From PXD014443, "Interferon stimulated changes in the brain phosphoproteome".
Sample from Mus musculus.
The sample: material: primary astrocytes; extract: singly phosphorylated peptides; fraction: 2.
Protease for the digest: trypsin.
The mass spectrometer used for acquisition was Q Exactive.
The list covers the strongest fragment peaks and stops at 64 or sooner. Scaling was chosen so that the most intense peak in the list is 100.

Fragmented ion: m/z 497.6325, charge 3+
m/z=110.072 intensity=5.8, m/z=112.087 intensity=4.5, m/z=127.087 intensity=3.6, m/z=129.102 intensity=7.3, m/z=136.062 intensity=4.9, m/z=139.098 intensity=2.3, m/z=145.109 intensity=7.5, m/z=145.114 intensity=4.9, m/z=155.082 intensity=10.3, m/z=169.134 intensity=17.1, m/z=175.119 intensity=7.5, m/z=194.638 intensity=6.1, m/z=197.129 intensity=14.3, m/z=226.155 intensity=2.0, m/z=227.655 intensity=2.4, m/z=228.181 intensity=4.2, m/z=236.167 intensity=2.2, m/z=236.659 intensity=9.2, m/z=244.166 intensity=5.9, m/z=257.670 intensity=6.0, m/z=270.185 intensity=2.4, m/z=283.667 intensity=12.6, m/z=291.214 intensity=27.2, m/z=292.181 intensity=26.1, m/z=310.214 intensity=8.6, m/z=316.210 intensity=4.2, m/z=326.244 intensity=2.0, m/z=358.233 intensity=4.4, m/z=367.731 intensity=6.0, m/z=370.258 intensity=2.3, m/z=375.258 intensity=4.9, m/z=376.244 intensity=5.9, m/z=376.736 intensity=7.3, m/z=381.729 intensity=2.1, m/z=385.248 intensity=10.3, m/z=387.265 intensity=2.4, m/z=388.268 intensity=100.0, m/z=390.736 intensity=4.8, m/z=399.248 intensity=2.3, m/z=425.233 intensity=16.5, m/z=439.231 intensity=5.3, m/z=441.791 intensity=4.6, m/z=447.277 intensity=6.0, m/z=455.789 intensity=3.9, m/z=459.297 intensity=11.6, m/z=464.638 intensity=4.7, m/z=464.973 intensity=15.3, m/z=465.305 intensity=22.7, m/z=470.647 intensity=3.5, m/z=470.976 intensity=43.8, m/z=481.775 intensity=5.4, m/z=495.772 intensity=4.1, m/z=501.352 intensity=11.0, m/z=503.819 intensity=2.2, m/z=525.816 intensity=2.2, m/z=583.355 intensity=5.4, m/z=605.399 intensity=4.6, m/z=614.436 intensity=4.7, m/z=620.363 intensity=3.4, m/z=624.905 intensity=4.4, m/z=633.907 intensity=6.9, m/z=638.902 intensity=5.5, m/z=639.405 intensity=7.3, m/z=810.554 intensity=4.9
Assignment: [+144.1021]-GRRS[+79.9663]PVLLPK[+144.1021] [very strong, 99%]
Monoisotopic mass: 1489.8738 Da
Precursor mass error: +1.3 ppm
Cleavages seen: 7 of 9
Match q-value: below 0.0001
Protein match: Protein bicaudal D homolog 2 (Bicd2, Q921C5)
Location: 575-584
Protein's organism: Mus musculus
Fragment assignments: 388.268 y2; 291.214 y1; 292.181 b4-H3PO4(2+); 465.305 precursor-H3PO4(3+) M+1; 464.973 precursor-H3PO4(3+); 501.352 y3; 310.214 internal PVL; 145.109 intact tag; 194.638 y2(2+); 257.670 b3(2+); 583.355 b4-H3PO4; 439.231 b6(2+); 810.554 y6; 614.436 y4; 112.087 immonium R-NH3; 358.233 b2; 495.772 b7(2+); 370.258 y2-H2O; 326.244 internal VLL